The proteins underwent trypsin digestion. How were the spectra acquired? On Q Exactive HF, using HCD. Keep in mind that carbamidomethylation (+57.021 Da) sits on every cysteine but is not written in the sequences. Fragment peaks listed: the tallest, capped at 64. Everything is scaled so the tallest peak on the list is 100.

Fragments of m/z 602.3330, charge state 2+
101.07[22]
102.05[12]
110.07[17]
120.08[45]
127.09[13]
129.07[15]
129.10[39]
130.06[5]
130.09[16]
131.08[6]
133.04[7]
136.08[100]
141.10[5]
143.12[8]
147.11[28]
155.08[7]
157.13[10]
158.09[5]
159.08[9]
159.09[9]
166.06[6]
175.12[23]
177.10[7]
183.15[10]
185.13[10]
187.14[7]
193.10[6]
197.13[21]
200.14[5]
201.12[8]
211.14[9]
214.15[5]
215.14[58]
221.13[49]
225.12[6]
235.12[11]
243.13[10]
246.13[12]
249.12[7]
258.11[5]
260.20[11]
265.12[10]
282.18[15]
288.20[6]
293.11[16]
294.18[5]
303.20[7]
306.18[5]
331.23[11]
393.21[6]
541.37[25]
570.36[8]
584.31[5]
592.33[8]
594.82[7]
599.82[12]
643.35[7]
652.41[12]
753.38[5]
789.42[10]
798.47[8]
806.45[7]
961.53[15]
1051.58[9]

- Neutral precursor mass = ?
  1202.651 Da, calculated as (m/z − 1.00728) × 2.

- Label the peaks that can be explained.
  {"y1": 147.11, "y2": 260.20, "y3": 331.23, "y5": 541.37, "y7": 798.47, "y8": 961.53, "b2": 243.13, "y1-H2O": 129.10, "y1-NH3": 130.09, "y6-NH3": 652.41, "b2-H2O": 225.12, "a1": 102.05, "a2": 215.14, "internal PLA": 282.18, "Q immonium": 101.07, "Y immonium": 136.08}

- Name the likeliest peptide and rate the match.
  EIYEQPLALK (prob. 99%)